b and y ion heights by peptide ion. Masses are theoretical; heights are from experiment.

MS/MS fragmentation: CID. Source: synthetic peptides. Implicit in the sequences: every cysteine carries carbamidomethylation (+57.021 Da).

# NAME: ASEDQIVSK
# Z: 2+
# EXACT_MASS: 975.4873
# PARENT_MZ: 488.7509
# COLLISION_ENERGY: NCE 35
m/z,rel_int,label
147.113,6,y1
159.076,18,b2
234.145,72,y2
288.119,5,b3
333.213,52,y3
403.146,16,b4
409.716,33,y7(2+)
446.297,28,y4
453.232,59,y8(2+)
531.205,11,b5
574.356,23,y5
644.289,22,b6
689.383,74,y6
743.357,46,b7
818.425,100,y7
830.389,11,b8
905.457,8,y8
$$$$

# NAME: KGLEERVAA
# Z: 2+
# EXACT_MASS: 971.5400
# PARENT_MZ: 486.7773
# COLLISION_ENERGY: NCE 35
m/z,rel_int,label
161.092,1,y2
186.124,2,b2
260.160,2,y3
299.208,5,b3
357.201,9,b6(2+)
406.735,12,b7(2+)
416.262,16,y4
428.250,58,b4
442.253,57,b8(2+)
545.304,30,y5
557.293,3,b5
674.347,23,y6
713.394,3,b6
787.431,17,y7
812.462,2,b7
844.452,100,y8
$$$$

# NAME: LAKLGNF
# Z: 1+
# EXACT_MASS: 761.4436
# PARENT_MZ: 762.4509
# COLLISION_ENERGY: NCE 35
m/z,rel_int,label
280.129,3,y2
313.223,14,b3
426.307,70,b4
450.235,13,y4
483.329,32,b5
578.330,100,y5
597.372,73,b6
649.367,10,y6
$$$$